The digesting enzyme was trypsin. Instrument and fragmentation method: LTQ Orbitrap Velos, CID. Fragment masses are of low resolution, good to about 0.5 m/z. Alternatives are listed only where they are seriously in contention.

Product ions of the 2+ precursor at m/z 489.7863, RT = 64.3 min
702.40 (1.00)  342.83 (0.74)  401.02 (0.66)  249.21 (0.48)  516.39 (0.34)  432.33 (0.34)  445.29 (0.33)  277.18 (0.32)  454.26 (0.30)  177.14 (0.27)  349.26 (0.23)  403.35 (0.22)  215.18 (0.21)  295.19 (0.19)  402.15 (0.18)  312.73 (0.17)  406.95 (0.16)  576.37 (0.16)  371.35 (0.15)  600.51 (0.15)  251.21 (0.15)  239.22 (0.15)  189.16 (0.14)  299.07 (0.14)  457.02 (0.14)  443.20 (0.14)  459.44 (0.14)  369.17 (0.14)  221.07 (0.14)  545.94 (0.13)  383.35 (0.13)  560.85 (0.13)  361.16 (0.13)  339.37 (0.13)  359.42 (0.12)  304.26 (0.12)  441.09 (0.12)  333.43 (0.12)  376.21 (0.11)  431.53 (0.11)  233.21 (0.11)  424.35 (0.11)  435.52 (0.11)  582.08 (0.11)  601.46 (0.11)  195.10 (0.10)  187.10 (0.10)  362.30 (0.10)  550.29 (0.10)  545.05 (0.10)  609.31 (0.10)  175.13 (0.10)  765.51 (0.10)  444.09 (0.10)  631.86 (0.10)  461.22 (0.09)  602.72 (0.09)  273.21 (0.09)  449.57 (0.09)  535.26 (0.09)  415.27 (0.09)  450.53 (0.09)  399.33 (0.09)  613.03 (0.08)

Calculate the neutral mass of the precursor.
The neutral mass is 977.558 Da, from (m/z − 1.00728) × 2.

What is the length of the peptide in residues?
8 residues long.

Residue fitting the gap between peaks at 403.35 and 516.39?
The interval measures 113.04 and matches leucine or isoleucine (L/I), residue mass 113.08.

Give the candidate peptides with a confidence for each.
YLSVIVER, probability 0.95

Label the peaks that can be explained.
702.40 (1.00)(y6)  342.83 (0.74)(unassigned)  401.02 (0.66)(unassigned)  249.21 (0.48)(a2)  516.39 (0.34)(y4)  432.33 (0.34)(unassigned)  445.29 (0.33)(b4-18)  277.18 (0.32)(b2)  454.26 (0.30)(unassigned)  177.14 (0.27)(unassigned)  349.26 (0.23)(unassigned)  403.35 (0.22)(y3)  215.18 (0.21)(unassigned)  295.19 (0.19)(unassigned)  402.15 (0.18)(unassigned)  312.73 (0.17)(unassigned)  406.95 (0.16)(unassigned)  576.37 (0.16)(b5)  371.35 (0.15)(unassigned)  600.51 (0.15)(unassigned)  251.21 (0.15)(unassigned)  239.22 (0.15)(unassigned)  189.16 (0.14)(unassigned)  299.07 (0.14)(unassigned)  457.02 (0.14)(unassigned)  443.20 (0.14)(unassigned)  459.44 (0.14)(unassigned)  369.17 (0.14)(unassigned)  221.07 (0.14)(unassigned)  545.94 (0.13)(unassigned)  383.35 (0.13)(unassigned)  560.85 (0.13)(unassigned)  361.16 (0.13)(unassigned)  339.37 (0.13)(unassigned)  359.42 (0.12)(unassigned)  304.26 (0.12)(y2)  441.09 (0.12)(unassigned)  333.43 (0.12)(unassigned)  376.21 (0.11)(unassigned)  431.53 (0.11)(unassigned)  233.21 (0.11)(unassigned)  424.35 (0.11)(unassigned)  435.52 (0.11)(unassigned)  582.08 (0.11)(unassigned)  601.46 (0.11)(unassigned)  195.10 (0.10)(unassigned)  187.10 (0.10)(unassigned)  362.30 (0.10)(unassigned)  550.29 (0.10)(unassigned)  545.05 (0.10)(unassigned)  609.31 (0.10)(unassigned)  175.13 (0.10)(y1)  765.51 (0.10)(unassigned)  444.09 (0.10)(unassigned)  631.86 (0.10)(unassigned)  461.22 (0.09)(unassigned)  602.72 (0.09)(unassigned)  273.21 (0.09)(unassigned)  449.57 (0.09)(unassigned)  535.26 (0.09)(unassigned)  415.27 (0.09)(unassigned)  450.53 (0.09)(unassigned)  399.33 (0.09)(unassigned)  613.03 (0.08)(unassigned)

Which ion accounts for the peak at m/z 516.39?
That's y4 at m/z 516.39, in other words the last 4 residues (IVER), charge 1+.